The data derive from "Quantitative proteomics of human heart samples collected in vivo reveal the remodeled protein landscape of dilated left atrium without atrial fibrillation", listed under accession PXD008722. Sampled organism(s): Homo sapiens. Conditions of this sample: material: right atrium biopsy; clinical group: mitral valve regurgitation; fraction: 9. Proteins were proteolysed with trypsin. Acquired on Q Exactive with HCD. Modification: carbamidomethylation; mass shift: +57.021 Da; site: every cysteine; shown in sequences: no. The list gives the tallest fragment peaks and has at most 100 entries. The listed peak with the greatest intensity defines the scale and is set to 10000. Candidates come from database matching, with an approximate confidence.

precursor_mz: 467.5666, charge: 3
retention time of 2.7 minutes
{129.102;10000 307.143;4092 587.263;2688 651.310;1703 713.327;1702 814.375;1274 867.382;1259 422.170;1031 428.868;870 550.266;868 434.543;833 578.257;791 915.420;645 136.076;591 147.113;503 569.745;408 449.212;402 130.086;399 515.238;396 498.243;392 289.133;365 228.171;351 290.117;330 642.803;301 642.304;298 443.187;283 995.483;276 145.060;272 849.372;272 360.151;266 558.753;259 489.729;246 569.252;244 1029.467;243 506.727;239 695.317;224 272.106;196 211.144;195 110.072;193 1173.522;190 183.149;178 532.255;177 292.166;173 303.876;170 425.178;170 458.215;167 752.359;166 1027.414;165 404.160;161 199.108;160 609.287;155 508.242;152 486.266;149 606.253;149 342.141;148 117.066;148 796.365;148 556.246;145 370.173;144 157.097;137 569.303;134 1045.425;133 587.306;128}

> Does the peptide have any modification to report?
None.

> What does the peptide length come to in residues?
Length: 12 residues.

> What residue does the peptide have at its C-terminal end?
K = lysine.

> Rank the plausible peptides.
VKGSNTTYKDCK
Confidence: near certain
Also possible: none close

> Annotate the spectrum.
GS-CO internal 117.066, y1-H2O 129.102, y1-NH3 130.086, Y immonium 136.076, GS internal 145.060, y1 147.113, b2-NH3 211.144, b2 228.171, y2-H2O 289.133, y2-NH3 290.117, YK internal 292.166, y2 307.143, GSNT internal 360.151, y3-H2O 404.160, y3 422.170, y11+++ 434.543, y7-H2O++ 449.212, y7++ 458.215, b5 486.266, y8-NH3++ 506.727, TYKD internal 508.242, y8++ 515.238, y4-H2O 532.255, y4 550.266, y9++ 558.753, b6-H2O 569.303, y10-H2O++ 578.257, y10++ 587.263, y11-H2O++ 642.304, y11-NH3++ 642.803, y11++ 651.310, y5-H2O 695.317, y5 713.327, y6-H2O 796.365, y6 814.375, y7 915.420, y8 1029.467, y10 1173.522